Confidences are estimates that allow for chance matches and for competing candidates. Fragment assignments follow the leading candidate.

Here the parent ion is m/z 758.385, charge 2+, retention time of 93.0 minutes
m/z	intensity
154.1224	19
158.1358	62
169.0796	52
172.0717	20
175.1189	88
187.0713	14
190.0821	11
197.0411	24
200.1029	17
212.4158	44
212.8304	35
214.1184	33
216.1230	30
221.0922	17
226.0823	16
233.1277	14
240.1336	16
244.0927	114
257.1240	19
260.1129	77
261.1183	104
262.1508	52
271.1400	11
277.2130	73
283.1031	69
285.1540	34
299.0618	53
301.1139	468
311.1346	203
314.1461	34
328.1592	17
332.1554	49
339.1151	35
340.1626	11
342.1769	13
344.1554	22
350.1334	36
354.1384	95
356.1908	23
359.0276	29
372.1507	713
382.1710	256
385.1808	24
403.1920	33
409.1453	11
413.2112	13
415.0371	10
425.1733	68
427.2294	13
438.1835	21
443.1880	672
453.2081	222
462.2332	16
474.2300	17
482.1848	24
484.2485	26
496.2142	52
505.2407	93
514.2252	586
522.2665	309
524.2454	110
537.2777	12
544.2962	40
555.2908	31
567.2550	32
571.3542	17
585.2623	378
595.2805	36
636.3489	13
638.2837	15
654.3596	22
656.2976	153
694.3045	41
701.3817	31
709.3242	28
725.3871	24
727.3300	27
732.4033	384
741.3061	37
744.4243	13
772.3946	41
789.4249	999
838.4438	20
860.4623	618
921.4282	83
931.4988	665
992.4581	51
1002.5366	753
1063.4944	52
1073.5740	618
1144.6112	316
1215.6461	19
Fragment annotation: 175.1189 (y1 +R); 262.1508 (y2 +S); 522.2665 (y4 +PY); 732.4033 (y6 +PL); 789.4249 (y7 +G); 860.4623 (y8 +A); 931.4988 (y9 +A); 1002.5366 (y10 +A); 1073.5740 (y11 +A); 1144.6112 (y12 +A); 1215.6461 (y13 +A); 187.0713 (b2 +(+42.01)-SG); 244.0927 (b3 +G); 301.1139 (b4 +G); 372.1507 (b5 +A); 443.1880 (b6 +A); 514.2252 (b7 +A); 585.2623 (b8 +A); 656.2976 (b9 +A); 727.3300 (b10 +A); 505.2407 (y4-NH3); 772.3946 (y7-NH3); 226.0823 (b3-H2O); 283.1031 (b4-H2O); 354.1384 (b5-H2O); 425.1733 (b6-H2O); 496.2142 (b7-H2O); 567.2550 (b8-H2O); 638.2837 (b9-H2O); 709.3242 (b10-H2O); 344.1554 (a5); 172.0717 (int GGG); 200.1029 (int GAA); 214.1184 (int AAA); 257.1240 (int GGAA); 271.1400 (int GAAA); 285.1540 (int AAAA)
Peptide: (+42.01)-SGGGAAAAAAGPLPYSR
Estimated probability: 0.99
Mods: acetylation on the N-terminus | Theoretical neutral mass: 1514.7478 Da | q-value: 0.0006 | Taxon: Chlamydomonas reinhardtii

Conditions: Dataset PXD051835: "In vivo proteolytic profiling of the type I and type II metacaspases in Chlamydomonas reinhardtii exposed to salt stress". The specimen is from Chlamydomonas reinhardtii. Cell lysis, protein N-termini and lysines butyrylated with light (wild type) or heavy 13C4 (mutant) NHS-butyrate, 1:1 mixing, ArgC-like trypsin digestion, SCX N-terminal peptide enrichment, methionine oxidation; nanoLC C18, Q Exactive HF DDA top-8. Protein digestion was performed with trypsin. MS used: Q Exactive HF.